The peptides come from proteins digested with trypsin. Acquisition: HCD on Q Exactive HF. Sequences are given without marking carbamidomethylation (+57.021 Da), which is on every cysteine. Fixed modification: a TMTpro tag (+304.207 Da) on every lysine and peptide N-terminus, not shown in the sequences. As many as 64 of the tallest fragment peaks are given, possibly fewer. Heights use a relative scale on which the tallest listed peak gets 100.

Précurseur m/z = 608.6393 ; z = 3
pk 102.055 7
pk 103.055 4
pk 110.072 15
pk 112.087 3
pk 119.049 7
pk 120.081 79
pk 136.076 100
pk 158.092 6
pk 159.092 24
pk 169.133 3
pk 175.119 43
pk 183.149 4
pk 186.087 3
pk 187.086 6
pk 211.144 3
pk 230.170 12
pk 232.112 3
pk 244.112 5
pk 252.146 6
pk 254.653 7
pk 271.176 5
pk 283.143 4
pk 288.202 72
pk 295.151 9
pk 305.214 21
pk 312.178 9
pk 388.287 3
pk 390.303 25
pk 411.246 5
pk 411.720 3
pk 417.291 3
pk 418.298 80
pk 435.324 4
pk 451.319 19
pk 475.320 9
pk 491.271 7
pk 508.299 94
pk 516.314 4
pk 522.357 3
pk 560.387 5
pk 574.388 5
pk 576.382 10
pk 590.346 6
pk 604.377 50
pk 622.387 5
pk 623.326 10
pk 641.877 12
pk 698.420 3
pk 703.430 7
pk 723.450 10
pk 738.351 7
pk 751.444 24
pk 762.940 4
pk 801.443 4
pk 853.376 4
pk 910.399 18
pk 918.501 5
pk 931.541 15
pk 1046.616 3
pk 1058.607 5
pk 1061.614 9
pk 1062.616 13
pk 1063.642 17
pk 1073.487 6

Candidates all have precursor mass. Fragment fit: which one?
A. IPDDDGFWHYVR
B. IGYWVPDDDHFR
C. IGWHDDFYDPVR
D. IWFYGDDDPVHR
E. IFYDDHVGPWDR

D. b and y ions with a match: 2 for A, 3 for B, 3 for C, 12 for D and 2 for E.

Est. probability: 99%
Peak annotations: 110.072: immonium H, 112.087: immonium R-NH3, 120.081: immonium F, 136.076: immonium Y, 158.092: y1-NH3, 159.092: immonium W, 175.119: y1, 254.653: y4++, 295.151: y2-NH3, 305.214: cleaved tag, 312.178: y2, 390.303: a1, 411.246: y3, 418.298: b1, 491.271: y4-NH3, 508.299: y4, 576.382: a2, 604.377: b2, 623.326: y5, 723.450: a3, 738.351: y6, 751.444: b3, 853.376: y7, 910.399: y8